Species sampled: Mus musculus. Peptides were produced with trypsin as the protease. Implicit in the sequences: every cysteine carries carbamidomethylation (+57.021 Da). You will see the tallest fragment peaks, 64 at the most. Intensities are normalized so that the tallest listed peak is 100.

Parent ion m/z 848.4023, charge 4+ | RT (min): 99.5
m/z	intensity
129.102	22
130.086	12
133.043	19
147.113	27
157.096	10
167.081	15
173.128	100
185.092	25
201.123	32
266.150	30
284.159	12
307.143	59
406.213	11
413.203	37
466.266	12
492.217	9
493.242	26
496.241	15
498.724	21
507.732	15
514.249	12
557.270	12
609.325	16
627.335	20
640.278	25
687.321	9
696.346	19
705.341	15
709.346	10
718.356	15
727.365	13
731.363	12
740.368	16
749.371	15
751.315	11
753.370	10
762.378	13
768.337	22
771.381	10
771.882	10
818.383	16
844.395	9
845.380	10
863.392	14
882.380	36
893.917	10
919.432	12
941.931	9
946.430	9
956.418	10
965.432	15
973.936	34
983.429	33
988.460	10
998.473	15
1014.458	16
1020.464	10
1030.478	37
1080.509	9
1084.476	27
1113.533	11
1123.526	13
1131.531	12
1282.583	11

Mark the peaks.
- 173.128: a2
- 307.143: y2
- 1030.478: y18²⁺
- 413.203: internal PSVE
- 882.380: y7
- 973.936: y17²⁺
- 983.429: y8
- 201.123: b2
- 266.150: internal PSV-H2O
- 147.113: y1
- 1084.476: y9
- 493.242: y4
- 640.278: y5
- 185.092: internal PS
- 768.337: y6
- 129.102: y1-H2O
- 627.335: internal PSVETL
- 133.043: immonium C(cam)
- 818.383: y7-CH4SO
- 167.081: internal PS-H2O
- 998.473: y18-CH4SO²⁺
- 1123.526: y20²⁺
- 130.086: y1-NH3
- 919.432: y8-CH4SO
- 284.159: internal PSV
- 514.249: internal PSVET
- 466.266: b5-H2O
- 1282.583: y23²⁺
- 751.315: y6-NH3
- 406.213: y3
- 157.096: internal PS-CO
- 893.917: y16²⁺
- 687.321: y18³⁺
- 941.931: y17-CH4SO²⁺
- 492.217: y8²⁺

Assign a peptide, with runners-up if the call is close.
SLPSVETLGCTSVICSDKTGTLTTNQM(ox)SVCK (99%)